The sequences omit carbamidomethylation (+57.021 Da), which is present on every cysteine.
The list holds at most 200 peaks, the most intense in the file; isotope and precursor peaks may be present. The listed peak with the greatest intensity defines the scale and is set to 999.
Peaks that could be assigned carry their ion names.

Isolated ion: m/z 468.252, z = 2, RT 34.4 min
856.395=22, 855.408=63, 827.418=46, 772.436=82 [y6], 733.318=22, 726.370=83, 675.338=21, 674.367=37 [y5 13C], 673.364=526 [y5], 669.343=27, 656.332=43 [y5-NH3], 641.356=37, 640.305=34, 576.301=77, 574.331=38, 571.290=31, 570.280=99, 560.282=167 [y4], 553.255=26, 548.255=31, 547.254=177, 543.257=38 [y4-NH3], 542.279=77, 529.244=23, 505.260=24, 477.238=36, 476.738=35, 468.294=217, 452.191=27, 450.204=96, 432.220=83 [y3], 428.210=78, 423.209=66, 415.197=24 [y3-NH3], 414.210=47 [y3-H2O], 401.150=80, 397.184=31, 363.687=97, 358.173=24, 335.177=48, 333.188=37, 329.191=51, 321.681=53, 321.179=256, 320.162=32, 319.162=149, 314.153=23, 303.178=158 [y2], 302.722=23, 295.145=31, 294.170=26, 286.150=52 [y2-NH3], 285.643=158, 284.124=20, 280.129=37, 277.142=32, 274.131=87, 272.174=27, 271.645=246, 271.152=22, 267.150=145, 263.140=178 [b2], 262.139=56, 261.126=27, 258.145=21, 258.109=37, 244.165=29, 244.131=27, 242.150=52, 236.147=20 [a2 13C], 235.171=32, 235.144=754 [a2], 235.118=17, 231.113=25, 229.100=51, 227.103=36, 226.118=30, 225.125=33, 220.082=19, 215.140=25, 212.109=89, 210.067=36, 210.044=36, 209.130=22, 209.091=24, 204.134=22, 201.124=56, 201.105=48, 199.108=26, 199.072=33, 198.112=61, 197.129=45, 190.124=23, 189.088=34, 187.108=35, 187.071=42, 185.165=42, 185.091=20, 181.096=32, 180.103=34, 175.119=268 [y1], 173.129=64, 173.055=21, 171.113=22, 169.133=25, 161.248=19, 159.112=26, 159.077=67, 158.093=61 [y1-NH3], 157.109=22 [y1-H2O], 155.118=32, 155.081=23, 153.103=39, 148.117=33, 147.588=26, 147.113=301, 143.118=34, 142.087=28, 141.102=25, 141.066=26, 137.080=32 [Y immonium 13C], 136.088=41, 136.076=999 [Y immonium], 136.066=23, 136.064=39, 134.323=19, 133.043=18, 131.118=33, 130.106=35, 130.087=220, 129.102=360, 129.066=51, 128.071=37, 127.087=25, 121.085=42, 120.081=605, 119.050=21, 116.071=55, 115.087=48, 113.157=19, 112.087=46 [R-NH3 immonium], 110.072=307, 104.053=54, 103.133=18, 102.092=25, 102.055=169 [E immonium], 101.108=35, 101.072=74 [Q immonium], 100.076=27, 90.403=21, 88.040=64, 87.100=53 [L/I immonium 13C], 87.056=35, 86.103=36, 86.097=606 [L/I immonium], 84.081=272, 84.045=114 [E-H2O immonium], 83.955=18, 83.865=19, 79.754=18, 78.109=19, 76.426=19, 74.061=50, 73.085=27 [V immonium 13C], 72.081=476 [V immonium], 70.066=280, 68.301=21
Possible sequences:
1. YVLQEQR (very high, 99%)
Modifications: none; Monoisotopic mass: 934.4872 Da; Bonds covered: 6 of 6; Species: Caenorhabditis elegans

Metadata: Species in the dataset: Caenorhabditis elegans and Homo sapiens. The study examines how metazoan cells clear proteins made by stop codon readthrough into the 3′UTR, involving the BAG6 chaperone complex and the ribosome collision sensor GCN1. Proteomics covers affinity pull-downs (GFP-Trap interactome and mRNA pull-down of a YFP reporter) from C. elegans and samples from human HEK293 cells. Digestion enzyme: trypsin. Recorded with HCD fragmentation (instrument: Q Exactive HF).